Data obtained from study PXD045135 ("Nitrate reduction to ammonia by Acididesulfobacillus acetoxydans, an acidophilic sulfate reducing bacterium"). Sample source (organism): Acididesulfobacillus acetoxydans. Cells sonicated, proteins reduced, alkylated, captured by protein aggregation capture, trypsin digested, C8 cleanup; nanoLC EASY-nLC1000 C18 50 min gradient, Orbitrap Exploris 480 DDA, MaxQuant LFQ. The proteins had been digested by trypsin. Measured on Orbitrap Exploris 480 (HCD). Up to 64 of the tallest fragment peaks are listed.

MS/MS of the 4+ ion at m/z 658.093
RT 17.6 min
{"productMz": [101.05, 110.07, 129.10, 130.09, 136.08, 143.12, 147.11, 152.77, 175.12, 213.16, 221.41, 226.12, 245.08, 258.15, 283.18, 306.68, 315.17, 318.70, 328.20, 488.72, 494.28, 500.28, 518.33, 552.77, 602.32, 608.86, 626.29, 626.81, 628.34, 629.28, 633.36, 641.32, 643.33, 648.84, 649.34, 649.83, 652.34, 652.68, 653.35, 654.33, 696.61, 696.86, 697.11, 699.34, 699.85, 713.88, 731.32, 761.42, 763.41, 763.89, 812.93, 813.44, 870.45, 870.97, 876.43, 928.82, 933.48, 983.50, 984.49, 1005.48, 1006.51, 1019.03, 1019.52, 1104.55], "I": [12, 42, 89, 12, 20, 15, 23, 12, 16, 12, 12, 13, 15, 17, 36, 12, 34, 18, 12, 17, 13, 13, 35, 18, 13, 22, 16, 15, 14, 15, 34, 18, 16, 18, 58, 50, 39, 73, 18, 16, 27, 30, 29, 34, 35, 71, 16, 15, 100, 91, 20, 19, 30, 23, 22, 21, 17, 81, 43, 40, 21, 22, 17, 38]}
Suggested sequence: HKDIVAGGEDKYLVVDEQDGSVKK (prob. 90%)
PTMs: none | Formula: C114H185N31O40 | Theoretical neutral mass: 2628.3395 Da | Matched intensity: 40% | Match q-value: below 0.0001 | Taxon: Acididesulfobacillus acetoxydans
Ion assignments:
763.41 b14(2+)
129.10 y1-H2O
983.50 y18(2+)
713.88 b13(2+)
110.07 immonium H
1005.48 y9
1104.55 y10
518.33 y5
633.36 y6
870.45 b16(2+)
147.11 y1
1019.03 y19(2+)
812.93 b15(2+)
136.08 immonium Y
552.77 y10(2+)
761.42 y7
602.32 y11(2+)
494.28 b4
130.09 y1-NH3